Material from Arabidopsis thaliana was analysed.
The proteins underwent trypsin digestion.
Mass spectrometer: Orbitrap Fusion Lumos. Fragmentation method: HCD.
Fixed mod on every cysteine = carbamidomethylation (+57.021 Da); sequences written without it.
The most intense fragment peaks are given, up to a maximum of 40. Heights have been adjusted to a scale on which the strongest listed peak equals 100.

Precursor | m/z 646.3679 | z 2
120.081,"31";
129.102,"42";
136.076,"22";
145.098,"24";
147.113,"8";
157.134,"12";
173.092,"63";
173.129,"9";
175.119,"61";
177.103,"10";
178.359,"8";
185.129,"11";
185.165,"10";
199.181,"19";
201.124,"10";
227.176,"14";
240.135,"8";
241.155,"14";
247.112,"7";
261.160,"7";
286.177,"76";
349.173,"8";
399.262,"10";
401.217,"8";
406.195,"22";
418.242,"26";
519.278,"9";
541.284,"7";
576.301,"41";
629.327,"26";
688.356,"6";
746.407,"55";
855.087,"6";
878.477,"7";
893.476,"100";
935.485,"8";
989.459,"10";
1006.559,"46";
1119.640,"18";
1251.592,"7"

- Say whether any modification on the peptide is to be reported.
  None to report.

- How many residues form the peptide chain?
  Number of residues: 13.

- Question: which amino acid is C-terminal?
  Lysine, K.

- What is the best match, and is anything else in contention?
  TALLFVAGLGSDK
Certainty: near certain, 99%

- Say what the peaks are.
  893.476 y9+, 286.177 b3+, 173.092 b2+, 746.407 y8+, 1006.559 y10+, 129.102 y1-H2O+, 576.301 y6+, 120.081 imm(F), 629.327 y7-H2O+, 145.098 a2+, 406.195 y4+, 199.181 internal-LL-CO, 1119.640 y11+, 227.176 internal-LL, 157.134 internal-AL-CO, 185.129 internal-AL, 399.262 b4+, 519.278 y5+, 147.113 y1+, 349.173 y3+, 261.160 internal-LF